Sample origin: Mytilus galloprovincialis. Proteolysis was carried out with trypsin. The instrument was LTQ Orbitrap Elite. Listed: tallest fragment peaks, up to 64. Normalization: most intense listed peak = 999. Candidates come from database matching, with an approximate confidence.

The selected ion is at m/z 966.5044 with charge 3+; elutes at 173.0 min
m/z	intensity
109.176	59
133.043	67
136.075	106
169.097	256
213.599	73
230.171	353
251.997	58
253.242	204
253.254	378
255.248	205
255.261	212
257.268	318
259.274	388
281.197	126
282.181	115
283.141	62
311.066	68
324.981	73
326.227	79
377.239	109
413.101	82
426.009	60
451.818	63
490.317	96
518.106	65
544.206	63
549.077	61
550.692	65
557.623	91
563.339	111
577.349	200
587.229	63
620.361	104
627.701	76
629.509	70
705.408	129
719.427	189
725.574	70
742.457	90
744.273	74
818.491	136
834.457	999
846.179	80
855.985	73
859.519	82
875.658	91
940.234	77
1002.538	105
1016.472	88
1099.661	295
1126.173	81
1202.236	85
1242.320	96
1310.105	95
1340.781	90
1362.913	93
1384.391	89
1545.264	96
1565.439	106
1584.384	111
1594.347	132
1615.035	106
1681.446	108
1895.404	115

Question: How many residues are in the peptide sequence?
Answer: Peptide length = 23 residues.

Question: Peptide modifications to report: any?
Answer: Affirmative: a TMT 6/10/11-plex tag on the N-terminus, carbamidomethylation on C13 and a TMT 6/10/11-plex tag on K23.

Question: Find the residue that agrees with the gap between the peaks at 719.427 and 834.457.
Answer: The gap amounts to 115.030; the matching residue is aspartate (D) at residue mass 115.027.

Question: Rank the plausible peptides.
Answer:
  [+229.1629]-FVSGVDPANLDMC[+57.0215]YPAIIQSGGK[+229.1629] - confident

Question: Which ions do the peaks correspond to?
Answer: 133.043 imm C(cam) | 136.075 imm Y | 230.171 whole tag | 282.181 internal-PAI | 283.141 internal-PAN | 377.239 b1 | 490.317 y3 | 563.339 b3 | 577.349 y4 | 620.361 b4 | 705.408 y5 | 719.427 b5 | 818.491 y6 | 834.457 b6 | 1002.538 b8 | 1099.661 y9